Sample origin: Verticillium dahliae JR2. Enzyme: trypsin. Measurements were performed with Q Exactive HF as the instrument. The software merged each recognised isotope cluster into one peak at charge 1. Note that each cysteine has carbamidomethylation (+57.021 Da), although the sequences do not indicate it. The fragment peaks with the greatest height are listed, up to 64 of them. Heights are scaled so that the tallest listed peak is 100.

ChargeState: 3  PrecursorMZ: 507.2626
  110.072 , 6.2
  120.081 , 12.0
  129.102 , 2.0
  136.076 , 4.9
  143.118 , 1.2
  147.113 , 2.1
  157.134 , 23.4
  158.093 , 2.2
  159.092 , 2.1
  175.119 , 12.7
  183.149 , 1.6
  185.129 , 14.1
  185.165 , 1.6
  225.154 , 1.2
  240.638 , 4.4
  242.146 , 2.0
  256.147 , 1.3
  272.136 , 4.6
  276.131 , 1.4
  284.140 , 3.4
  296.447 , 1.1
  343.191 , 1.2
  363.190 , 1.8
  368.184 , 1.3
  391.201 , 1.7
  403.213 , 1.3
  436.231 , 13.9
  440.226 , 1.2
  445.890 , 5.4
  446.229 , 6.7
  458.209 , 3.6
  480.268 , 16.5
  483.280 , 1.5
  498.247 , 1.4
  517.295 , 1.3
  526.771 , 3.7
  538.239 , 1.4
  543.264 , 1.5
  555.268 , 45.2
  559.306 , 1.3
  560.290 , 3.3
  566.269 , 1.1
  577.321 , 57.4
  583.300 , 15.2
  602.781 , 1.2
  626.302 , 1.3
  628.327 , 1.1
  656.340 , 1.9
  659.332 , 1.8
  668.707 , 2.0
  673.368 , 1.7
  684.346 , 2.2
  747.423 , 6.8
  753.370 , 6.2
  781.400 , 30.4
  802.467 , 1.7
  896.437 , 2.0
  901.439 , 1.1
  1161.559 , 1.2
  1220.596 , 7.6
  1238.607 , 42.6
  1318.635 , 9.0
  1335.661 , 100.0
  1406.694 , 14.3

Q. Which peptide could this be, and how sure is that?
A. IAPWRDPTFFNR (prob. 0.99)

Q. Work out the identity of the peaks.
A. 175.119 y1; 436.231 y3; 583.300 y4; 684.346 y5; 781.400 y6; 391.201 y6++; 526.771 y8++; 1238.607 y9; 1335.661 y10; 445.890 y10+++; 1406.694 y11; 185.129 b2; 158.093 y1-NH3; 272.136 y2-NH3; 566.269 y4-NH3; 1220.596 y9-H2O; 1318.635 y10-NH3; 659.332 y10-H2O++; 157.134 a2; 256.147 internal PW-CO; 284.140 internal PW; 343.191 internal WR; 555.268 internal PWRD; 753.370 internal PWRDPT; 120.081 imm F; 159.092 imm W; 446.229 y10+++ isotope